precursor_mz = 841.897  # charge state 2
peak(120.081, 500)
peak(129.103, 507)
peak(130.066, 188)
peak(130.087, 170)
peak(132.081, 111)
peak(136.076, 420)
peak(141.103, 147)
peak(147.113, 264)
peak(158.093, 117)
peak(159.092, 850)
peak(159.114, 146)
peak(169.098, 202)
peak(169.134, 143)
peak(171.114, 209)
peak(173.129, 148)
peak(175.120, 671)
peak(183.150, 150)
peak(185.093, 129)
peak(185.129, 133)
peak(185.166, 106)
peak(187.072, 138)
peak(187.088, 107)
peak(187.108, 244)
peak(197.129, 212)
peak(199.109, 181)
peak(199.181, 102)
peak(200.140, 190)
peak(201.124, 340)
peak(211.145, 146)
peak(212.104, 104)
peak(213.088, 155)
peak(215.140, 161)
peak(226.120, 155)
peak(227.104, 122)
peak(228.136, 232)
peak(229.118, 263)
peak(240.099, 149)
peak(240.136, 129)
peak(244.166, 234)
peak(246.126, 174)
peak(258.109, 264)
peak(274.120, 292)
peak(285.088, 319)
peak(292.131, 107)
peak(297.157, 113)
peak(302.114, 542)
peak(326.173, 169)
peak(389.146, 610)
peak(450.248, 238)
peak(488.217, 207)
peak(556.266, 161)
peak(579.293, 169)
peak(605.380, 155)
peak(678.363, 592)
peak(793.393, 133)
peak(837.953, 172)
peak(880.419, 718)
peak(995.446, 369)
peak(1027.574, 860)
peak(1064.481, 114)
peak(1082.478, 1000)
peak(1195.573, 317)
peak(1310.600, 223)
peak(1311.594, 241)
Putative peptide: VSWDISDSDVEQFR (very strong)
Share of listed intensity explained: 58%
Bond coverage: 11 of 13
Taxon: Cavia porcellus
Marked peaks:
peak(120.081, 500) "F immonium"
peak(129.103, 507) "?"
peak(130.066, 188) "?"
peak(130.087, 170) "?"
peak(132.081, 111) "?"
peak(136.076, 420) "?"
peak(141.103, 147) "?"
peak(147.113, 264) "?"
peak(158.093, 117) "y1-NH3"
peak(159.092, 850) "W immonium"
peak(159.114, 146) "a2"
peak(169.098, 202) "b2-H2O"
peak(169.134, 143) "?"
peak(171.114, 209) "?"
peak(173.129, 148) "IS-CO internal"
peak(175.120, 671) "y1"
peak(183.150, 150) "?"
peak(185.093, 129) "?"
peak(185.129, 133) "?"
peak(185.166, 106) "?"
peak(187.072, 138) "?"
peak(187.088, 107) "?"
peak(187.108, 244) "b2"
peak(197.129, 212) "?"
peak(199.109, 181) "?"
peak(199.181, 102) "?"
peak(200.140, 190) "?"
peak(201.124, 340) "IS internal"
peak(211.145, 146) "?"
peak(212.104, 104) "?"
peak(213.088, 155) "?"
peak(215.140, 161) "?"
peak(226.120, 155) "?"
peak(227.104, 122) "?"
peak(228.136, 232) "?"
peak(229.118, 263) "DI internal"
peak(240.099, 149) "EQ-H2O internal"
peak(240.136, 129) "?"
peak(244.166, 234) "?"
peak(246.126, 174) "SW-CO internal"
peak(258.109, 264) "EQ internal"
peak(274.120, 292) "SW internal"
peak(285.088, 319) "?"
peak(292.131, 107) "?"
peak(297.157, 113) "?"
peak(302.114, 542) "WD internal"
peak(326.173, 169) "?"
peak(389.146, 610) "SWD internal"
peak(450.248, 238) "y3"
peak(488.217, 207) "b4"
peak(556.266, 161) "?"
peak(579.293, 169) "y4"
peak(605.380, 155) "?"
peak(678.363, 592) "y5"
peak(793.393, 133) "y6"
peak(837.953, 172) "?"
peak(880.419, 718) "y7"
peak(995.446, 369) "y8"
peak(1027.574, 860) "?"
peak(1064.481, 114) "y9-H2O"
peak(1082.478, 1000) "y9"
peak(1195.573, 317) "y10"
peak(1310.600, 223) "y11"
peak(1311.594, 241) "y11+i"

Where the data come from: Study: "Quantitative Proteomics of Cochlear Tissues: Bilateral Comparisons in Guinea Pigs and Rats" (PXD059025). Species listed for the study: Rattus norvegicus and Cavia porcellus. Sample conditions: run type: fraction series; material: cochlea (whole tissue); health: healthy; extract: SDS-PAGE in-gel trypsin digest; fraction: gel slice 2. The digestion used trypsin. Acquisition details: instrument Q Exactive, fragmentation HCD.